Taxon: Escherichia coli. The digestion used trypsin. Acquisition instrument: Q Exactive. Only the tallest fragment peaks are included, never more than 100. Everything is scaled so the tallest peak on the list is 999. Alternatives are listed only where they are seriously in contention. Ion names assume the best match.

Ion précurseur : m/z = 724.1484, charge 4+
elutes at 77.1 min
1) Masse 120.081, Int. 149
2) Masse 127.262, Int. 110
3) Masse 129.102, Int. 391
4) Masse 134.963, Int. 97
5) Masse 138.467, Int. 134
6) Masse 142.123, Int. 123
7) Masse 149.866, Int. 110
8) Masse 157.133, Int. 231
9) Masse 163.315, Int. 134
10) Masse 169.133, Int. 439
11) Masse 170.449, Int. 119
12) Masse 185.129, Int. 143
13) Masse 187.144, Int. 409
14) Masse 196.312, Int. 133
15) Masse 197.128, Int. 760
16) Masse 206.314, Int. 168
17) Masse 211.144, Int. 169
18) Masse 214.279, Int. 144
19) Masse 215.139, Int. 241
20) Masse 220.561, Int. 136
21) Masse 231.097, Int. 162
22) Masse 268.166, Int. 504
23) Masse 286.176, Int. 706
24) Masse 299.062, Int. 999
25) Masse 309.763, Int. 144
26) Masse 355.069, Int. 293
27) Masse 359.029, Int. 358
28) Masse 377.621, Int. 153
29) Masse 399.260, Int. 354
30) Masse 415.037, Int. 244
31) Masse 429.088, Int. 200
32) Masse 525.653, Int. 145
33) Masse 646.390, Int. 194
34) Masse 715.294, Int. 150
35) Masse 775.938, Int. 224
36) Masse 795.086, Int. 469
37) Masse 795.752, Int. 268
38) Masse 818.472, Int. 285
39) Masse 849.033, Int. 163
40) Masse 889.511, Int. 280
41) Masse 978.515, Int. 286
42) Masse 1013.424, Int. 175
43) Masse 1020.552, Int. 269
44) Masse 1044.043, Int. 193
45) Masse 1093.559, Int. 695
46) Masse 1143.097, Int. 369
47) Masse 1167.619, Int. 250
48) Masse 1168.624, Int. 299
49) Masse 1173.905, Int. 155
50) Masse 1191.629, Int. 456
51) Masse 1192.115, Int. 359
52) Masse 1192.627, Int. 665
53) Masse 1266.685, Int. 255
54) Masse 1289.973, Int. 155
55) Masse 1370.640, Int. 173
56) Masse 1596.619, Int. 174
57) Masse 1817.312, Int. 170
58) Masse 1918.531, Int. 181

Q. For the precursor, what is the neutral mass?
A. 2892.564 Da; that is (m/z − 1.00728) times 4.

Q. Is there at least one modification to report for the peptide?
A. Negative.

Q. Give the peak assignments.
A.
120.081  Imm-F
129.102  y1-H2O
157.133  int. AI-CO
185.129  int. AI
187.144  a2
197.128  b2-H2O
211.144  int. LP
215.139  b2
231.097  int. TE
268.166  b3-H2O
286.176  b3
399.260  b4
646.390  y6
775.938  y15++
818.472  y8
889.511  y9
978.515  y18++
1020.552  y10
1093.559  y20++
1143.097  y21++
1167.619  y11
1168.624  y11 13C
1191.629  y22++
1266.685  y12

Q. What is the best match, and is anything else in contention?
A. ITAILPVTEFEEGVKVFMATANGTVKK
Estimated probability: 99%

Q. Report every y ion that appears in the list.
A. y6, y8, y9, y10, y11, y12, y15, y18, y20, y21 and y22.

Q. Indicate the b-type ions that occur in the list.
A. b2, b3 and b4.